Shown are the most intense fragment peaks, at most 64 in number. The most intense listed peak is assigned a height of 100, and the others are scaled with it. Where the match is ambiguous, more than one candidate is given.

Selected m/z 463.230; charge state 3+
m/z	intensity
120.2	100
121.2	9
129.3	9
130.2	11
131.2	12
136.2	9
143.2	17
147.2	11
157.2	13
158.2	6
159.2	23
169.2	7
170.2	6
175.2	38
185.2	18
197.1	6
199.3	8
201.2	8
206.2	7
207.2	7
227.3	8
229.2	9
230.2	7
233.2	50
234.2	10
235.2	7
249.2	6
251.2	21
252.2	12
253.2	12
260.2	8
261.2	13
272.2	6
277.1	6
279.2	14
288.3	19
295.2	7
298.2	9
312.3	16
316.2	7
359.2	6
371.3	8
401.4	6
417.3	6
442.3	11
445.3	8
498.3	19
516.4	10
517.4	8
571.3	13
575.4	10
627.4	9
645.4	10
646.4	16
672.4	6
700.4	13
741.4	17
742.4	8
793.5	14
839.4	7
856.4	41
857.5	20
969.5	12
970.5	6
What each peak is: y1 +R = 175.2 | y2 +H = 312.3 | y3 +W = 498.3 | y4 +E = 627.4 | y5 +N = 741.4 | y5++ = 371.3 | y6 +D = 856.4 | y7 +I = 969.5 | b3 +TGI = 272.2 | y2-NH3 = 295.2 | y6-NH3 = 839.4 | b4-H2O = 401.4 | a2 = 131.2 | imm F = 120.2 | y5 isotope = 742.4 | y6 isotope = 857.5 | y7 isotope = 970.5
Plausible peptides: {"TGIFIDNEWHR": "confident, 99%"}
Modifications: none
Formula: C63H90N18O18
Calculated monoisotopic mass: 1386.6680 Da
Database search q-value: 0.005
Organism: Apis mellifera
Measured neutral mass: 1386.668 Da
Order not shown by the fragments: T1-I3

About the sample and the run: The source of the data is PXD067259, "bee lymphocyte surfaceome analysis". Organism: Apis mellifera. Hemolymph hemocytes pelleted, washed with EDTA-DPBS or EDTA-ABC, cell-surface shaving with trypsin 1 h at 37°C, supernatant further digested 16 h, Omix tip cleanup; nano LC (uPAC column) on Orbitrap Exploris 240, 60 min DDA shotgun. For digestion, trypsin was used. MS2 spectra: HCD, acquired on Orbitrap Exploris 240. Fragment masses are of low resolution, good to about 0.5 m/z.